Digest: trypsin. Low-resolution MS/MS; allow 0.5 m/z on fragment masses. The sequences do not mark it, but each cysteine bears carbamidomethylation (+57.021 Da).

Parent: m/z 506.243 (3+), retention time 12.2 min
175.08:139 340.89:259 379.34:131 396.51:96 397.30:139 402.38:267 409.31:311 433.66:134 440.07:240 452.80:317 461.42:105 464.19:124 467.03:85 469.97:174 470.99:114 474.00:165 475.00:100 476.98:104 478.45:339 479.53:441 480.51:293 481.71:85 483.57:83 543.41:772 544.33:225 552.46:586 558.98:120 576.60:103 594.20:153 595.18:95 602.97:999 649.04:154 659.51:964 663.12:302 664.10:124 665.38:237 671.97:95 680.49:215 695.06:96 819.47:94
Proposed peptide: QALTQASHHCAHR (0.99)
Modifications: only the fixed ones | Theoretical neutral mass: 1515.7113 Da | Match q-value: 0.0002 | Precursor neutral mass: 1515.707 Da | Stretches of unproven order: Q5-A6, C10-H12
Ion assignments:
y1	175.08
y5 2+	340.89
y6 2+	409.31
y7 2+	452.80
y4	543.41
y4 isotope	544.33
y9 2+	552.46
b10-H2O 2+	558.98
y10 2+	602.97
y11 2+	659.51
b12-H2O 2+	663.12
b12 2+	671.97
y5	680.49
y12 2+	695.06